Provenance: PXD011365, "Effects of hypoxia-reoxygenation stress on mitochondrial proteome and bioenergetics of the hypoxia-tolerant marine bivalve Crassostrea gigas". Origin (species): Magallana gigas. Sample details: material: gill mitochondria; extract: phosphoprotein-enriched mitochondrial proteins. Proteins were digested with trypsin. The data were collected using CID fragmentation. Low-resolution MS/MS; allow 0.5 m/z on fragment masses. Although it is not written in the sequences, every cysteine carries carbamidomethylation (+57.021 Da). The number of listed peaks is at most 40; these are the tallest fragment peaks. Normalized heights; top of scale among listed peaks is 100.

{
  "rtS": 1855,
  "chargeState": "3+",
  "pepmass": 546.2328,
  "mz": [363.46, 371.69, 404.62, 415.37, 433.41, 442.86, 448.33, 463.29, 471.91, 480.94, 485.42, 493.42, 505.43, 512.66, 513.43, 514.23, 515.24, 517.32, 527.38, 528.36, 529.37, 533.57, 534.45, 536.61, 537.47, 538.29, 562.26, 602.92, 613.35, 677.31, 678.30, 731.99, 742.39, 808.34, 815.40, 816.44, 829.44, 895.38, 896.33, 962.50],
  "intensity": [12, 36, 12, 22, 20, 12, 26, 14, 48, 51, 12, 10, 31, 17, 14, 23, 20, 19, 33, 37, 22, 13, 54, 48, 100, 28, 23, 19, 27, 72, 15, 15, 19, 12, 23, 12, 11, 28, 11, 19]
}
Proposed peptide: NRDQVESMDEEER
Confidence in the match: high, 99%
Other candidates: none
Modifications: none
Chemical formula: C62H101N21O29S
Precursor mass error: -1.8 ppm
Share of listed intensity explained: 47%
Bond coverage: 8 of 12
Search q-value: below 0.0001
Neutral mass: 1635.677 Da
Stretches of unproven order: N1-Q4
Labelled peaks:
  371.69 b6++
  404.62 y6++
  415.37 b7++
  448.33 y7++
  471.91 b8-H2O++
  480.94 b8++
  512.66 y8++
  514.23 b4+
  562.26 y4+
  602.92 b10++
  613.35 b5+
  677.31 y5+
  678.30 y5+ isotope
  731.99 b12++
  742.39 b6+
  808.34 y6+
  829.44 b7+
  895.38 y7+
  896.33 y7+ isotope